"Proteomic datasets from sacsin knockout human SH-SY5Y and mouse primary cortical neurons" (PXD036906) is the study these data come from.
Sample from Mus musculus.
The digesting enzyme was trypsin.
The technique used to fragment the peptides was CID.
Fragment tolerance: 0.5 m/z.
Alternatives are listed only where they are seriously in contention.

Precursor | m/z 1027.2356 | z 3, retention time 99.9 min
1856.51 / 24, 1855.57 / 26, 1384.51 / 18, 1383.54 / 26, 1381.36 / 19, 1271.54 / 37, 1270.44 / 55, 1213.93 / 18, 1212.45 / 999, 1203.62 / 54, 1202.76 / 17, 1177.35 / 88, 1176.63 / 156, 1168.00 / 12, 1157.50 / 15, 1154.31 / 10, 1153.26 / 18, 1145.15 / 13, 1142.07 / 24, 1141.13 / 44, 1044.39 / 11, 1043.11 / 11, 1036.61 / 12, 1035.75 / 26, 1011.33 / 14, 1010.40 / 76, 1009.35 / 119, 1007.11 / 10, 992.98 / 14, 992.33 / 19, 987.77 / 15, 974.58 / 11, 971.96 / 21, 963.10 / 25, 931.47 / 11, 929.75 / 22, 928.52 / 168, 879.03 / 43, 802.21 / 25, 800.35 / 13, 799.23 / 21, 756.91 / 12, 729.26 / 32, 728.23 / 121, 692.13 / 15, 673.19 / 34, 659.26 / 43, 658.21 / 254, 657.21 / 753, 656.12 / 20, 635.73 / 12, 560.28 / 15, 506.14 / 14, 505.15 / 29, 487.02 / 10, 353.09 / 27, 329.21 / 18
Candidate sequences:
1. [TMT6plex]-VASSVEQLNIIEDEVSQPLAAPPSK[TMT6plex] (confident, 99%)
Molecular formula: C130[13C]8H229N31[15N]2O45
Calculated monoisotopic mass: 3078.6854 Da
Matched intensity: 81%
Bond coverage: 11 of 24
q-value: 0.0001
Source protein: Membrane-associated phosphatidylinositol transfer protein 2 (Pitpnm2, Q6ZPQ6)
Protein positions: 394-418
Taxon: Mus musculus
Residues whose order the peaks leave open: V1-V5, Q7-I10, E12-E14, P18-L19, P22-K25
Labelled peaks:
y8++: 505.15
y4: 657.21
y4 M+1: 658.21
b5: 673.19
y5: 728.23
y5 M+1: 729.26
y6: 799.23
y6 M+1: 800.35
b6: 802.21
b14++: 879.03
b15++: 928.52
b16++: 971.96
y8: 1009.35
y8 M+1: 1010.40
b17++: 1035.75
b19++: 1141.13
b20++: 1176.63
b21++: 1212.45
b10: 1270.44
b10 M+1: 1271.54
b11: 1383.54
b11 M+1: 1384.51